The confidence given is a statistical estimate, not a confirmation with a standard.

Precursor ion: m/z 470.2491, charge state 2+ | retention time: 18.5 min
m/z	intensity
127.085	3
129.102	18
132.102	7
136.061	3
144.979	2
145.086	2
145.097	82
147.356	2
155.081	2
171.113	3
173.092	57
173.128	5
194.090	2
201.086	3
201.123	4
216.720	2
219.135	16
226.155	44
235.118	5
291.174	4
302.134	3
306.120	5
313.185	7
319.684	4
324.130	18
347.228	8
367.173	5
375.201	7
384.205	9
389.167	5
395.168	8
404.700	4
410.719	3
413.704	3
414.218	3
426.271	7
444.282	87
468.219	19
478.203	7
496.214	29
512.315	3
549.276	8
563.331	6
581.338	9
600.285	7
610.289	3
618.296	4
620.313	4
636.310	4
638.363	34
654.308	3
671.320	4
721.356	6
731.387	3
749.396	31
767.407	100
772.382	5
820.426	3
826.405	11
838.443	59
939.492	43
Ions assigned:
132.102 → y1 +L
219.135 → y2 +S
347.228 → y3 +K
444.282 → y4 +P
581.338 → y5 +H
291.174 → y5^2+
638.363 → y6 +G
319.684 → y6^2+
767.407 → y7 +E
384.205 → y7^2+
838.443 → y8 +A
173.092 → b2 +TA
302.134 → b3 +E
496.214 → b5 +GH
721.356 → b7 +PK
404.700 → b8^2+ +S
201.123 → y2-18
426.271 → y4-18
563.331 → y5-18
749.396 → y7-18
375.201 → y7-18^2+
820.426 → y8-18
410.719 → y8-18^2+
155.081 → b2-18
478.203 → b5-18
145.097 → a2
468.219 → a5
939.492 → prec
201.086 → int. AE
226.155 → int. PK
235.118 → int. HP
306.120 → int. EGH-18
313.185 → int. PKS
324.130 → int. EGH
395.168 → int. AEGH
Ranked matches:
#1 TAEGHPKSL (almost certain, 99%)
PTMs: none | Calculated mass: 938.4821 Da | Cleavages seen: 8 of 8 | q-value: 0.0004 | Species: Homo sapiens | Neutral mass: 938.484 Da

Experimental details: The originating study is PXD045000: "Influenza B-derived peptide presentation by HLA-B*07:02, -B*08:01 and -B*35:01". The sample derives from Homo sapiens. The study identifies influenza B virus peptides presented by HLA-B*07:02, -B*08:01 and -B*35:01, using C1R B-lymphoblastoid cells transfected with each allele, infected with influenza B or left uninfected, and profiling HLA class I immunopeptidomes. This deposit holds the uninfected C1R.B*07:02 and C1R.B*35:01 samples, each split into 9 peptide fraction pools. Recorded for this sample: strain: C1R.B*35:01; material: B-lymphoblastoid cells; genotype: transfected with HLA-B*35:01; treatment: uninfected; extract: HLA class I peptides immunopurified with W6/32 antibody; fraction: pool 6. The analysis was done without digesting the sample with a protease. Spectra from Q Exactive.